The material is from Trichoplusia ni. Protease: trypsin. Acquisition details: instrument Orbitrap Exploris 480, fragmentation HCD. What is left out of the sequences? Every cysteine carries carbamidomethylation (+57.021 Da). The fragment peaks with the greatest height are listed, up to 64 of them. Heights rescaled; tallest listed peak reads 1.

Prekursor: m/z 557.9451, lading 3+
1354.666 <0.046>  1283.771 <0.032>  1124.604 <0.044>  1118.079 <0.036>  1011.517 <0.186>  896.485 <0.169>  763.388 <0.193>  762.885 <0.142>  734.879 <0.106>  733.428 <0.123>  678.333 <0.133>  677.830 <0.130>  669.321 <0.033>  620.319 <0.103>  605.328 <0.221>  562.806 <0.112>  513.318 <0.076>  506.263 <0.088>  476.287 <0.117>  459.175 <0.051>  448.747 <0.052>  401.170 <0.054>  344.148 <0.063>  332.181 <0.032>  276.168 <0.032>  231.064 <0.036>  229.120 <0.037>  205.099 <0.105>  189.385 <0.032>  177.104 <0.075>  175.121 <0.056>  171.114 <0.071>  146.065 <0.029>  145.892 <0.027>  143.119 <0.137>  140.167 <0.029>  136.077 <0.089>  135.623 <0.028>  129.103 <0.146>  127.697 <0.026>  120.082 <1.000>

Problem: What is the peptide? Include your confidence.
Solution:
#1 FGIDDLDYKESLTR | 99%

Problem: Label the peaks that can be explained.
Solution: 120.082 (F immonium), 136.077 (Y immonium), 143.119 (int GI-CO), 171.114 (int GI), 175.121 (y1), 177.104 (a2), 205.099 (b2), 229.120 (int ID), 231.064 (int DD), 276.168 (y2), 344.148 (int IDD), 401.170 (int GIDD), 448.747 (y7(2+)), 459.175 (int DDLD), 476.287 (y4), 506.263 (y8(2+)), 562.806 (y9(2+)), 605.328 (y5), 620.319 (y10(2+)), 669.321 (y11-NH3(2+)), 677.830 (y11(2+)), 678.333 (y11(2+) isotope), 733.428 (y6), 762.885 (y13(2+)), 763.388 (y13(2+) isotope), 896.485 (y7), 1011.517 (y8), 1124.604 (y9), 1354.666 (y11)

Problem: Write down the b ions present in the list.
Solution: b2.

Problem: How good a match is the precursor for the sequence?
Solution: Calculation gives m/z 557.9457, hence an error of -1.0 ppm.

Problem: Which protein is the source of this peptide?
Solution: Phosphatidylinositol 5-phosphate 4-kinase type-2 alpha isoform X1 (LOC113493839, A0A7E5VHE1), residues 100 to 113.

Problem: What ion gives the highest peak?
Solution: The ion observed at m/z 120.082 is F immonium. It represents the immonium ion of phenylalanine.